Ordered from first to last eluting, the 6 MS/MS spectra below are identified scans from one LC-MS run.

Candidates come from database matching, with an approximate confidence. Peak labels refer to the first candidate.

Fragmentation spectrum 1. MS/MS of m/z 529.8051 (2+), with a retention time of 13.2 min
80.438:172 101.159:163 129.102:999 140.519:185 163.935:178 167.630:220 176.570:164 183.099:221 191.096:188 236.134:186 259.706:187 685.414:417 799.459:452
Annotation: y6 = 685.414, y7 = 799.459, y1-H2O = 129.102
Best match: MKNPEAIKK, 90%
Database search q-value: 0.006
Protein match: DNA ligase (ATP) (ligD, A0ABM5LVD2)

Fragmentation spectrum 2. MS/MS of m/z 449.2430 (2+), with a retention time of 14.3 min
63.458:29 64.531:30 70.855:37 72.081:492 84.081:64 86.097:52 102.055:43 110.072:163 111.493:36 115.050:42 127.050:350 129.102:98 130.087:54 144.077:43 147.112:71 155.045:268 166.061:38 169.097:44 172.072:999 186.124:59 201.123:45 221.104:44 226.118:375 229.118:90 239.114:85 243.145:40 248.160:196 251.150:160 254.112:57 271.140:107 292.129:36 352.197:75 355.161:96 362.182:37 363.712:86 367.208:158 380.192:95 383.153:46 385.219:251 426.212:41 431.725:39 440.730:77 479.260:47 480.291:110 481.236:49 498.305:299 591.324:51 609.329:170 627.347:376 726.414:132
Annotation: y1 = 147.112, y2 = 248.160, y3 = 385.219, y4 = 498.305, y5 = 627.347, y6 = 726.414, y6(2+) = 363.712, b2 = 172.072, b3 = 271.140, y1-H2O = 129.102, y1-NH3 = 130.087, y3-H2O = 367.208, y4-H2O = 480.291, y5-H2O = 609.329, b2-NH3 = 155.045, b3-NH3 = 254.112, b4-NH3 = 383.153, a2 = 144.077, a3 = 243.145, p-NH3(2+) = 440.730, internal VE-CO = 201.123, internal HT-H2O = 221.104, internal VE = 229.118, internal HT = 239.114, internal IH = 251.150, internal IHT = 352.197, internal EIH-H2O = 362.182, internal EIH = 380.192, internal VEIH = 479.260, V immonium = 72.081, K-NH3 immonium = 84.081, L/I immonium = 86.097, E immonium = 102.055, H immonium = 110.072
Best match: GNVEIHTK, 99%
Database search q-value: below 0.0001
Protein match: Dihydrolipoyl dehydrogenase (BATR1942_05075, A0ABM5LVS4)

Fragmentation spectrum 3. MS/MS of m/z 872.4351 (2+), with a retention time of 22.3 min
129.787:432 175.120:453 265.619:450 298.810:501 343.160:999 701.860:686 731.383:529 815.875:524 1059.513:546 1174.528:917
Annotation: y1 = 175.120, y6 = 731.383, y9 = 1059.513, y10 = 1174.528, b3 = 343.160
Best match: INDVKDQAEENANKR, 90%
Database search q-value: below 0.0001
Protein match: ATP-dependent protease ATPase subunit HslU (hslU, A0ABM5LW89)

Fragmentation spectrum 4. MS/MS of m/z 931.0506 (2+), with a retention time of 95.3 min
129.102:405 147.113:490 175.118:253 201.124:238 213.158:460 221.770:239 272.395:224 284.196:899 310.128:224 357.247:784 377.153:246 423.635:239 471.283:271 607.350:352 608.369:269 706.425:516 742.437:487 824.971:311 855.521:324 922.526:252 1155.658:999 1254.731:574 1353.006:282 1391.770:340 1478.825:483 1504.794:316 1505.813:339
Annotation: y1 = 147.113, y3 = 357.247, y4 = 471.283, y7 = 742.437, y8 = 855.521, y11 = 1155.658, y12 = 1254.731, y13 = 1391.770, y14 = 1478.825, y16(2+) = 824.971, b2 = 213.158, b3 = 284.196, b6 = 607.350, b7 = 706.425, y1-H2O = 129.102, p-NH3(2+) = 922.526
Best match: IVAVSHVSNVLGTINPIK, 99%
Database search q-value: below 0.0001
Protein match: Cysteine desulfurase (BATR1942_14260, A0ABM5M154)

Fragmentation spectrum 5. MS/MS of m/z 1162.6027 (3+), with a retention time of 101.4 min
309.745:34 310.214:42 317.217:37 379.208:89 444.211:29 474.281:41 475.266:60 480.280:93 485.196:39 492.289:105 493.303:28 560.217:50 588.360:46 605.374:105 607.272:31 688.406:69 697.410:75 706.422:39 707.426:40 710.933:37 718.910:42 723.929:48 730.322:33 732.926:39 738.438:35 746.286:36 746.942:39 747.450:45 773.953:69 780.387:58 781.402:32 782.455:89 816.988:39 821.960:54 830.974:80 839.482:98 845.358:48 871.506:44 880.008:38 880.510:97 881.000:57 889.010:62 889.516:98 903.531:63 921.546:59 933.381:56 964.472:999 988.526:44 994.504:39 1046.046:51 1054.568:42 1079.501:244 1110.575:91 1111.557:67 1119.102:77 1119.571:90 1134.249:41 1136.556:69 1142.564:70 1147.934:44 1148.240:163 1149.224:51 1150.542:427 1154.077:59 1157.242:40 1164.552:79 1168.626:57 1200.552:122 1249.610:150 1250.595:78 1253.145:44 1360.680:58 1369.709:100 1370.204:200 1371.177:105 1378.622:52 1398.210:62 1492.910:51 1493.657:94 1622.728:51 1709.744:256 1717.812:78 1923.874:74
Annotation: y3 = 317.217, y4 = 480.280, y7 = 780.387, y9 = 964.472, y10 = 1079.501, y11 = 1150.542, y12 = 1249.610, y13 = 1378.622, y14 = 1493.657, y15 = 1622.728, y16 = 1709.744, b3 = 379.208, b4 = 492.289, b5 = 605.374, b6 = 706.422, b8 = 921.546, b12(2+) = 697.410, b13 = 1492.910, b13(2+) = 746.942, b14(2+) = 782.455, b15(2+) = 839.482, b16(2+) = 889.010, b19(2+) = 1054.568, b20(2+) = 1119.102, b21(2+) = 1168.626, b4-H2O = 474.281, b4-NH3 = 475.266, b5-NH3 = 588.360, b6-H2O = 688.406, b8-H2O = 903.531, b13-NH3(2+) = 738.438, b14-NH3(2+) = 773.953, b15-NH3(2+) = 830.974, b16-H2O(2+) = 880.008, b16-NH3(2+) = 880.510, b19-NH3(2+) = 1046.046, b20-NH3(2+) = 1110.575, b23-NH3(2+) = 1253.145, internal PSGNE = 485.196, b13(2+) isotope = 747.450, b16(2+) isotope = 889.516
Best match: QLHLLTSKPVLYVANVSEDEVADPSGNEYVAK, 99%
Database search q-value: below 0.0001
Protein match: Ribosome-binding ATPase YchF (ychF, A0ABN3ZF30)

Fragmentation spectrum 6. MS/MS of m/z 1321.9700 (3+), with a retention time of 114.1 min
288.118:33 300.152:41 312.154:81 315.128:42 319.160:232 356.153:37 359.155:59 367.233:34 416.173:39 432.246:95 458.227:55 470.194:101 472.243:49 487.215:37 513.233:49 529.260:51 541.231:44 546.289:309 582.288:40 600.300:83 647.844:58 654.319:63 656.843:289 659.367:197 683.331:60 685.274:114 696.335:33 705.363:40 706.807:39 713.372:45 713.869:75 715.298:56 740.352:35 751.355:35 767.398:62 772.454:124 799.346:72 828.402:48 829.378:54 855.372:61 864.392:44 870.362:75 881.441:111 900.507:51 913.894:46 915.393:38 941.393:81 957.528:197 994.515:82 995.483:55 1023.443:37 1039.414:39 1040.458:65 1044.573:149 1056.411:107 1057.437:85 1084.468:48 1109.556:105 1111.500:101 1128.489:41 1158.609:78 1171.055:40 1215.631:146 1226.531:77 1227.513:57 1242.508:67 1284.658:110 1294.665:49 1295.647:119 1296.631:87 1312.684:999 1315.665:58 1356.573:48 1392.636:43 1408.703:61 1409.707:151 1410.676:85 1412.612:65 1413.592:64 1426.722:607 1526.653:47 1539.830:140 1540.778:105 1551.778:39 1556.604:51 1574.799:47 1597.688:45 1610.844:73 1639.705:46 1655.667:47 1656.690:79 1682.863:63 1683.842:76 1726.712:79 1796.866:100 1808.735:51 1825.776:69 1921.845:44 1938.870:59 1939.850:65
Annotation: y3 = 319.160, y4 = 432.246, y5 = 546.289, y6 = 659.367, y7 = 772.454, y9 = 900.507, y10 = 957.528, y11 = 1044.573, y12 = 1158.609, y13 = 1215.631, y14 = 1312.684, y14(2+) = 656.843, y15 = 1426.722, y15(2+) = 713.869, y16 = 1539.830, y17 = 1610.844, b4 = 367.233, b7 = 683.331, b8 = 740.352, b9 = 855.372, b11 = 1040.458, b12 = 1111.500, b13 = 1226.531, b14 = 1412.612, b15 = 1526.653, b16 = 1597.688, b17 = 1726.712, b18 = 1825.776, b19 = 1938.870, y5-NH3 = 529.260, y14-H2O = 1294.665, y14-NH3 = 1295.647, y14-H2O(2+) = 647.844, y15-H2O = 1408.703, y15-NH3 = 1409.707, y15-NH3(2+) = 705.363, b11-NH3 = 1023.443, b19-NH3 = 1921.845, internal TDA = 288.118, internal AEV = 300.152, internal PVD = 312.154, internal QAD = 315.128, internal PGNS = 356.153, internal TDAA = 359.155, internal VDSN = 416.173, internal PVDSN = 513.233
Best match: AVPVDSNGDGQADWNAEVLQTDAAINPGNSGGALLNIDGK, 99%
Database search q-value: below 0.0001
Protein match: Membrane serine protease Do (BATR1942_18270, A0ABN3ZEK9)

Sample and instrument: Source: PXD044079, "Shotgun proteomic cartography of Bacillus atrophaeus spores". The analysed material came from Bacillus atrophaeus ATCC 9372. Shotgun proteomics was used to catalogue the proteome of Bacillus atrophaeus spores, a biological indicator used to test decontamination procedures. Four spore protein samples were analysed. The proteins had been digested by trypsin. MS/MS acquired on Q Exactive HF.